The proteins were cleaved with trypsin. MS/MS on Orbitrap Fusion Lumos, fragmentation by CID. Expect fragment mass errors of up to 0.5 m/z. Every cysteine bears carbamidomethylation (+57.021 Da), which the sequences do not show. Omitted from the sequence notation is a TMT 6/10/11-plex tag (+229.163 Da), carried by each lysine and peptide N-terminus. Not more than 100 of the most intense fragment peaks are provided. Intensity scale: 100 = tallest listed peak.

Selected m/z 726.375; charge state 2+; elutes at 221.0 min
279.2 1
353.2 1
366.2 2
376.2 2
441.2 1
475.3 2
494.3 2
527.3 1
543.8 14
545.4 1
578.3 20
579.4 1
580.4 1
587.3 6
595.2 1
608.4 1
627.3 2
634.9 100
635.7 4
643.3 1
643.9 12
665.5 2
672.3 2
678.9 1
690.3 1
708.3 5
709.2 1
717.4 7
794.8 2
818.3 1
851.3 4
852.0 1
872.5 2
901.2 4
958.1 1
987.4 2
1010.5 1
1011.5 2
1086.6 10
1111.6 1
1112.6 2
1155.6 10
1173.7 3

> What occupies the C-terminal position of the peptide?
F (phenylalanine).

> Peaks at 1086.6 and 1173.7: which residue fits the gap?
The spacing of 87.1 matches serine (S), whose residue mass is 87.0.

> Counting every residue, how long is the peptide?
Its length is 11 residues.

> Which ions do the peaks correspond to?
{"b4": 672.3, "b6 +AE": 872.5, "b8 +DV": 1086.6, "b9 +S": 1173.7, "b9-H2O": 1155.6, "parent-H2O^2": 717.4}

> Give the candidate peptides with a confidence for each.
ELAEAEDVSIF, 0.99

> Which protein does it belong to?
ATP synthase F(0) complex subunit e, mitochondrial (Atp5me, P29419), residues 60 to 70; number of other genes with the same peptide: 1.

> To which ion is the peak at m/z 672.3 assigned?
What appears at m/z 672.3 is b4, namely the first 4 residues (ELAE), charge 1+.

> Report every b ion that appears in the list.
b4, b6, b8 and b9.

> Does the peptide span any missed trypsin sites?
The peptide contains none.